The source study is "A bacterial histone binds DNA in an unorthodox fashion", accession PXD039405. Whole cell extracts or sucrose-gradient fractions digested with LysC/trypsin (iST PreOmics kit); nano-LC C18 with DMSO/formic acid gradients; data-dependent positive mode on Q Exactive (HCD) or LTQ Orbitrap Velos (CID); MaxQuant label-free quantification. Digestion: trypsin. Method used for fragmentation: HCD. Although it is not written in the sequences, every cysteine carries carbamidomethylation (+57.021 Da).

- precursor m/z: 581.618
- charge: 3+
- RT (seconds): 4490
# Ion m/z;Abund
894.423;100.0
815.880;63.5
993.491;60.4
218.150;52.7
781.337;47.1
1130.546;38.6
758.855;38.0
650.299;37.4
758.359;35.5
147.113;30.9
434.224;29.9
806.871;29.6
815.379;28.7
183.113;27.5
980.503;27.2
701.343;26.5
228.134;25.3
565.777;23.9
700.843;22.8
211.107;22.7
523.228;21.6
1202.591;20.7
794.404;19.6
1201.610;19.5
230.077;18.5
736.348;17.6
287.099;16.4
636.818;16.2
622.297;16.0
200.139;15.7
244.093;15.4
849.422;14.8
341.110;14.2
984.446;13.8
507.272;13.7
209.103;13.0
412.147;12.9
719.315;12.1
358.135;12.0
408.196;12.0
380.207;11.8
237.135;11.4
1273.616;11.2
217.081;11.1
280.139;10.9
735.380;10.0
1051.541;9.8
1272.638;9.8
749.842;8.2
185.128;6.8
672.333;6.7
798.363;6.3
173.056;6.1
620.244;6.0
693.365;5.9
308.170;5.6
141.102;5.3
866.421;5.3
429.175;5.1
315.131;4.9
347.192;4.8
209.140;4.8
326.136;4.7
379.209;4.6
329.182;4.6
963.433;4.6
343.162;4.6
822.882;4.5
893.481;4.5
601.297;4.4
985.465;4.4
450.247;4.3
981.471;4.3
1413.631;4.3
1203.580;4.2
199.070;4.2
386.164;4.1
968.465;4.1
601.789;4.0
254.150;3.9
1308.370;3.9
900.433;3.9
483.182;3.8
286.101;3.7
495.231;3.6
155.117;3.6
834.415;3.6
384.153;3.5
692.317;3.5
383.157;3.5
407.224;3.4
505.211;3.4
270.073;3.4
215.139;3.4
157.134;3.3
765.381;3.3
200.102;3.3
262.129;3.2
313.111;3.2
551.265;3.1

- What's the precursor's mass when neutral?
  From (m/z − 1.00728) × 3 we get 1741.832 Da.

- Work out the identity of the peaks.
    147.113 y1
  218.150 y2
  347.192 y3
  434.224 y4
  650.299 y6
  781.337 y7
  894.423 y8
  993.491 y9
  1130.546 y10
  565.777 y10 2+
  601.297 y11 2+
  636.818 y12 2+
  672.333 y13 2+
  700.843 y14 2+
  758.359 y15 2+
  815.379 y16 2+
  228.134 b2
  343.162 b3
  849.422 b9
  329.182 y3-H2O
  209.103 y4-NH3 2+
  749.842 y15-NH3 2+
  806.871 y16-NH3 2+
  211.107 b2-NH3
  326.136 b3-NH3
  383.157 b4-NH3
  200.139 a2
  173.056 int(DG)
  199.070 int(SE-H2O)
  200.102 int(GAA)
  209.140 int(HV-CO)
  217.081 int(SE)
  230.077 int(ND)
  237.135 int(HV)
  244.093 int(DGA)
  280.139 int(AAH)
  287.099 int(NDG)
  308.170 int(AHV)
  315.131 int(DGAA)
  358.135 int(NDGA)
  379.209 int(AAHV)
  701.343 y14 2+ isotope
  758.855 y15 2+ isotope

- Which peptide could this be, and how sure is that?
    INDGAAAHVLMSESEAK 99%